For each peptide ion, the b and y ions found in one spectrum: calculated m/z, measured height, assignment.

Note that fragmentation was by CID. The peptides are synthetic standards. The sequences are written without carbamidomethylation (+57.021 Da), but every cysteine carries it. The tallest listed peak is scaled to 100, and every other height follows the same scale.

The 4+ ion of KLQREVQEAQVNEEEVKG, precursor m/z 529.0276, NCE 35
152.10[1] <y3^2>; 176.12[1] <b4^3>
185.63[1] <b3^2>; 204.13[16] <y2>
216.63[1] <y4^2>; 219.13[1] <b5^3>
242.19[1] <b2>; 252.16[1] <b6^3>
263.68[1] <b4^2>; 303.20[19] <y3>
328.20[2] <b5^2>; 361.54[3] <b9^3>
370.24[3] <b3>; 377.73[3] <b6^2>
432.25[53] <y4>; 441.76[7] <b7^2>
452.22[22] <y8^2>; 475.26[15] <b12^3>
506.28[14] <b8^2>; 516.25[8] <y9^2>
526.35[1] <b4>; 541.80[35] <b9^2>
561.29[93] <y5>; 561.29[93] <b14^3>
616.29[2] <y11^2>; 637.33[19] <b16^3>
655.36[100] <b11^2>; 655.39[100] <b5>
662.34[6] <y17^3>; 680.02[23] <b17^3>
680.32[23] <y12^2>; 690.33[62] <y6>
712.39[70] <b12^2>; 754.46[3] <b6>
776.91[20] <b13^2>; 794.38[1] <y14^2>
804.37[42] <y7>; 841.43[10] <b14^2>
872.43[1] <y15^2>; 882.52[1] <b7>
903.44[8] <y8>; 905.95[19] <b15^2>
936.46[1] <y16^2>; 955.48[13] <b16^2>
1011.56[1] <b8>; 1019.53[1] <b17^2>
1031.50[1] <y9>; 1082.60[1] <b9>
1102.54[1] <y10>; 1210.65[1] <b10>
1309.72[1] <b11>

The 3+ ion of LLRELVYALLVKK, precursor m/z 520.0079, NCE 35
147.11[1] <y1>; 187.64[1] <y3^2>
192.14[1] <b3^2>; 227.18[3] <b2>
244.18[2] <y4^2>; 275.21[9] <y2>
300.73[12] <y5^2>; 313.21[4] <b5^2>
336.24[18] <y6^2>; 362.74[5] <b6^2>
374.28[36] <y3>; 383.28[8] <b3>
417.78[92] <y7^2>; 444.27[5] <b7^2>
467.31[8] <y8^2>; 479.79[14] <b8^2>
487.36[83] <y4>; 512.32[6] <b4>
523.85[1] <y9^2>; 536.33[22] <b9^2>
588.37[1] <y10^2>; 592.87[8] <b10^2>
600.44[86] <y5>; 625.40[36] <b5>
642.41[4] <b11^2>; 666.42[13] <y11^2>
671.48[87] <y6>; 706.46[3] <b12^2>
722.97[9] <y12^2>; 724.47[100] <b6>
834.54[62] <y7>; 887.53[22] <b7>
933.61[3] <y8>; 958.57[37] <b8>
1071.66[14] <b9>; 1175.74[1] <y10>
1184.74[5] <b10>; 1283.81[8] <b11>

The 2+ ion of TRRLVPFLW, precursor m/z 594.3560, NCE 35
205.10[30] <y1>; 258.16[1] <b2>
264.17[1] <b4^2>; 318.18[43] <y2>
362.23[3] <b6^2>; 414.26[10] <b3>
435.77[54] <b7^2>; 465.25[4] <y3>
465.78[3] <y7^2>; 492.31[100] <b8^2>
527.34[4] <b4>; 562.30[41] <y4>
626.41[26] <b5>; 661.37[5] <y5>
723.46[2] <b6>; 774.45[1] <y6>
870.53[14] <b7>; 930.56[7] <y7>
983.61[17] <b8>

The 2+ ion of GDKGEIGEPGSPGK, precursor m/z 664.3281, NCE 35
204.13[2] <y2>; 301.15[29] <b3>
301.19[29] <y3>; 329.16[1] <b7^2>
336.17[1] <y7^2>; 358.17[3] <b4>
364.68[1] <y8^2>; 388.22[3] <y4>
421.22[1] <y9^2>; 442.21[1] <b9^2>
445.24[2] <y5>; 487.21[18] <b5>
514.24[1] <b11^2>; 514.26[1] <y11^2>
542.29[100] <y6>; 562.76[1] <b12^2>
578.30[49] <y12^2>; 600.30[40] <b6>
635.82[3] <y13^2>; 657.32[4] <b7>
671.34[2] <y7>; 728.36[63] <y8>
786.36[65] <b8>; 841.44[37] <y9>
883.42[2] <b9>; 940.44[3] <b10>
970.48[8] <y10>; 1027.47[70] <b11>
1027.51[70] <y11>; 1124.52[1] <b12>
1155.60[1] <y12>; 1181.54[2] <b13>

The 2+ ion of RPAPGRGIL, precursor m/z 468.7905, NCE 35
211.63[1] <b4^2>; 245.19[1] <y2>
254.16[14] <b2>; 258.17[1] <y5^2>
302.21[1] <y3>; 306.70[11] <y6^2>
318.19[28] <b6^2>; 325.20[9] <b3>
342.21[1] <y7^2>; 346.70[14] <b7^2>
390.74[19] <y8^2>; 403.24[54] <b8^2>
422.25[2] <b4>; 458.31[1] <y4>
479.27[6] <b5>; 515.33[1] <y5>
612.38[23] <y6>; 635.37[1] <b6>
683.42[16] <y7>; 692.40[1] <b7>
780.47[100] <y8>; 805.48[1] <b8>

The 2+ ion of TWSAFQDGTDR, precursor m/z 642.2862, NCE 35
282.12[1] <y5^2>; 288.13[31] <b2>
290.15[2] <y2>; 346.15[1] <y6^2>
375.17[5] <b3>; 391.19[3] <y3>
419.69[1] <y7^2>; 446.20[3] <b4>
448.22[10] <y4>; 455.21[1] <y8^2>
498.72[4] <y9^2>; 563.24[18] <y5>
591.76[8] <y10^2>; 593.27[10] <b5>
691.30[21] <y6>; 721.33[6] <b6>
836.36[7] <b7>; 838.37[30] <y7>
893.38[2] <b8>; 909.41[19] <y8>
994.43[1] <b9>; 996.44[100] <y9>
1109.45[6] <b10>

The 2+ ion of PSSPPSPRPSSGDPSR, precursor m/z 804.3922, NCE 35
262.15[1] <y2>; 272.12[1] <b3>
359.20[49] <y3>; 369.18[1] <b4>
452.24[1] <b9^2>; 474.23[1] <y4>
495.75[1] <b10^2>; 528.27[1] <y10^2>
531.25[1] <y5>; 539.27[1] <b11^2>
553.26[1] <b6>; 618.28[1] <y6>
620.31[1] <y12^2>; 625.29[1] <b13^2>
668.83[4] <y13^2>; 673.82[1] <b14^2>
705.32[1] <y7>; 712.35[1] <y14^2>
755.87[1] <y15^2>; 806.42[1] <b8>
903.47[1] <b9>; 958.47[1] <y9>
990.50[1] <b10>; 1055.52[1] <y10>
1077.53[1] <b11>; 1134.55[1] <b12>
1239.61[1] <y12>; 1249.58[100] <b13>
1336.66[1] <y13>; 1346.63[1] <b14>
1433.67[1] <b15>

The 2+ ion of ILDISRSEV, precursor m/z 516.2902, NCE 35
227.18[18] <b2>; 247.13[4] <y2>
289.15[3] <y5^2>; 334.16[2] <y3>
342.20[15] <b3>; 349.71[1] <b6^2>
393.23[21] <b7^2>; 403.21[1] <y7^2>
455.29[6] <b4>; 457.75[100] <b8^2>
459.75[3] <y8^2>; 490.26[5] <y4>
542.32[2] <b5>; 577.29[21] <y5>
690.38[11] <y6>; 698.42[5] <b6>
785.45[11] <b7>; 805.41[61] <y7>
914.49[11] <b8>; 918.49[4] <y8>

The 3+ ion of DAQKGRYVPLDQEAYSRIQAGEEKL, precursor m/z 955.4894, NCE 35
315.13[1] <b3>; 323.67[1] <y6^2>
389.24[4] <y3>; 410.21[1] <b7^2>
443.22[1] <b4>; 444.25[1] <y8^2>
459.74[1] <b8^2>; 500.25[2] <b5>
508.27[1] <b9^2>; 518.28[1] <y4>
522.30[1] <y9^2>; 564.81[2] <b10^2>
565.81[2] <y10^2>; 575.30[5] <y5>
622.33[5] <b11^2>; 646.34[7] <y6>
647.34[3] <y11^2>; 656.35[2] <b6>
682.86[8] <y12^2>; 686.35[3] <b12^2>
747.38[1] <y13^2>; 750.88[6] <b13^2>
774.40[3] <y7>; 786.39[6] <b14^2>
811.41[27] <y14^2>; 819.41[2] <b7>
867.93[6] <b15^2>; 868.93[11] <y15^2>
887.48[5] <y8>; 918.48[40] <b8>
925.47[2] <y16^2>; 973.99[9] <y17^2>
989.49[20] <b17^2>; 1015.53[1] <b9>
1023.53[3] <y18^2>; 1043.58[3] <y9>
1046.03[17] <b18^2>; 1105.06[2] <y19^2>
1110.06[47] <b19^2>; 1128.62[7] <b10>
1130.62[7] <y10>; 1145.58[32] <b20^2>
1174.09[16] <b21^2>; 1183.11[2] <y20^2>
1211.62[5] <y21^2>; 1238.61[80] <b22^2>
1243.64[35] <b11>; 1275.67[2] <y22^2>
1293.68[9] <y11>; 1303.14[100] <b23^2>
1339.70[1] <y23^2>; 1364.72[6] <y12>
1367.18[3] <b24^2>; 1371.70[2] <b12>
1493.76[2] <y13>; 1500.74[5] <b13>
1571.78[1] <b14>; 1621.82[1] <y14>
1734.84[1] <b15>; 1736.84[1] <y15>
1821.88[1] <b16>; 1946.98[1] <y17>

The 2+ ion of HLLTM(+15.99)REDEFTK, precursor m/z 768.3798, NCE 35
248.16[12] <y2>; 251.15[32] <b2>
364.23[9] <b3>; 384.67[1] <y6^2>
384.71[1] <b6^2>; 395.23[33] <y3>
449.23[2] <b7^2>; 465.28[3] <b4>
506.75[37] <b8^2>; 524.27[86] <y4>
536.24[1] <y8^2>; 571.27[15] <b9^2>
639.30[20] <y5>; 643.31[16] <y10^2>
644.80[36] <b10^2>; 695.33[76] <b11^2>
699.85[33] <y11^2>; 897.46[14] <b7>
924.44[7] <y7>; 1012.49[100] <b8>
1071.48[5] <y8>; 1141.53[39] <b9>
1172.53[17] <y9>; 1285.61[46] <y10>
1288.60[25] <b10>; 1389.65[7] <b11>
1398.69[3] <y11>

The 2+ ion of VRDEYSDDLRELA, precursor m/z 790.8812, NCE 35
256.18[2] <b2>; 332.18[1] <y3>
371.20[6] <b3>; 416.21[1] <y7^2>
433.19[1] <b7^2>; 488.28[2] <y4>
490.70[1] <b8^2>; 500.25[6] <b4>
541.26[1] <y9^2>; 547.24[1] <b9^2>
601.37[96] <y5>; 625.29[7] <b10^2>
663.30[3] <y11^2>; 663.31[3] <b5>
689.82[12] <b11^2>; 716.39[28] <y6>
741.35[1] <y12^2>; 746.36[7] <b12^2>
750.34[2] <b6>; 831.42[2] <y7>
865.37[34] <b7>; 918.45[5] <y8>
980.40[100] <b8>; 1081.52[10] <y9>
1093.48[3] <b9>; 1210.56[6] <y10>
1249.58[1] <b10>; 1325.59[8] <y11>
1378.62[1] <b11>; 1481.69[1] <y12>

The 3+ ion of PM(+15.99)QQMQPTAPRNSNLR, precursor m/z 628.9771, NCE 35
245.10[8] <b2>; 245.14[8] <y4^2>
288.20[3] <y2>; 302.16[1] <y5^2>
373.15[5] <b3>; 380.21[1] <y6^2>
402.25[1] <y3>; 428.74[5] <y7^2>
464.26[3] <y8^2>; 489.28[2] <y4>
501.21[5] <b4>; 514.78[3] <y9^2>
563.31[26] <y10^2>; 603.32[1] <y5>
632.25[1] <b5>; 641.81[1] <b11^2>
692.86[30] <y12^2>; 698.83[1] <b12^2>
742.34[1] <b13^2>; 756.89[33] <y13^2>
759.42[1] <y6>; 760.31[5] <b6>
799.36[3] <b14^2>; 820.92[100] <y14^2>
855.91[1] <b15^2>; 856.47[1] <y7>
857.36[1] <b7>; 894.44[10] <y15^2>
927.51[1] <y8>; 958.41[1] <b8>
1028.56[1] <y9>; 1029.45[1] <b9>
1125.61[1] <y10>; 1126.50[1] <b10>
1282.60[1] <b11>